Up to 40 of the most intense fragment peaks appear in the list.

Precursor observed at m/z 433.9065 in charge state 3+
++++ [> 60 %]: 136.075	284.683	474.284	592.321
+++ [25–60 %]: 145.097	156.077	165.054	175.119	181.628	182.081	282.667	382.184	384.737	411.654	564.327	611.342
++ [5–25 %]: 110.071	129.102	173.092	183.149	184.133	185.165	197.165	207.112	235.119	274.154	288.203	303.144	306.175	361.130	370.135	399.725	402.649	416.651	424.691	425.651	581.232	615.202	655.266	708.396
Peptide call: [Gln->pyro-Glu]-QNRPIPHWIR - 99%
Molecular formula: C60H90N20O13 | Precursor error: -1.5 ppm | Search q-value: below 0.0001 | Stretches of unproven order: Q1-R3, P4-I5
Fragment ions: imm(H) (110.07), y(1) (175.12), y(2) (288.20), y(4)++ (306.18), b(3) (382.18), y(3) (474.28), a(5) (564.33), b(5) (592.32), y(4) (611.34), y(5) (708.40)

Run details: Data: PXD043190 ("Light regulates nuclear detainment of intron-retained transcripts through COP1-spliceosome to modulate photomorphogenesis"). Species of origin: Arabidopsis thaliana. Experimental condition: genotype: DCS1 overexpression (YFP tag); treatment: immunoprecipitation bait DCS1 (YFP tag). Digestion: trypsin. Acquired on Orbitrap Fusion with HCD.